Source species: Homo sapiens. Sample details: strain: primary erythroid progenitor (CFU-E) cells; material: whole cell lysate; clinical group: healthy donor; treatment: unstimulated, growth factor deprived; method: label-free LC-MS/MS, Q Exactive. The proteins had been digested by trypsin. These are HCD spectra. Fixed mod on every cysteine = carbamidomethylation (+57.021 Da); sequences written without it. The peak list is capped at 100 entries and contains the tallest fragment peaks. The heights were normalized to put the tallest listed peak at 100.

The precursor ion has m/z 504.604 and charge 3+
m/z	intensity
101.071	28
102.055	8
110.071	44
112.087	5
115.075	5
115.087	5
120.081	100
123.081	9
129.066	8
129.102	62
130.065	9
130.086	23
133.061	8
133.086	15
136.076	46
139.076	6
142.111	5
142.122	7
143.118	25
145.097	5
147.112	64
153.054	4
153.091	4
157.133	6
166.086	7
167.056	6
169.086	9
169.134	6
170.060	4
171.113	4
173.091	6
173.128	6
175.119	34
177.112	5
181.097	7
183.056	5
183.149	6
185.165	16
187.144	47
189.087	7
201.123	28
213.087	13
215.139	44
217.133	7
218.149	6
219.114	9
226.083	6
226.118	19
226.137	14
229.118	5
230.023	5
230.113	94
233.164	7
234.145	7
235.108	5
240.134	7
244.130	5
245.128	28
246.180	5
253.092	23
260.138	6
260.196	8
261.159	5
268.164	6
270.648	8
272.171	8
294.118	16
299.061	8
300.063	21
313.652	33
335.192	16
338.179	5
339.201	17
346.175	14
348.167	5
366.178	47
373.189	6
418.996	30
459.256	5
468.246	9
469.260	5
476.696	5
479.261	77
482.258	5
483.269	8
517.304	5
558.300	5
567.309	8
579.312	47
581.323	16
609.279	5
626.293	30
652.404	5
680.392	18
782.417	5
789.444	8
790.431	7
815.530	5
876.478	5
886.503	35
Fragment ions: 147.11 y1, 234.15 y2, 335.19 y3, 482.26 y4, 579.31 y5, 789.44 y7, 886.50 y8, 253.09 b2, 366.18 b3, 479.26 b4, 240.13 b4++, 626.29 b5, 313.65 b5++, 129.10 y1-H2O, 130.09 y1-NH3, 348.17 b3-H2O, 338.18 a3, 483.27 p-CH4SO+++, 346.18 internal PFT, 459.26 internal LPFT, 110.07 H immonium, 120.08 F immonium
Ranking: {"HDIIM[Oxidation]PPLPFTSK": "99%"}
Mods: oxidation on M5 | Elemental formula: C70H110N16O19S | Backbone bonds with an ion: 10 of 12 | Neutral mass: 1510.790 Da | Residues the ladder does not order: H1-D2, P7-L8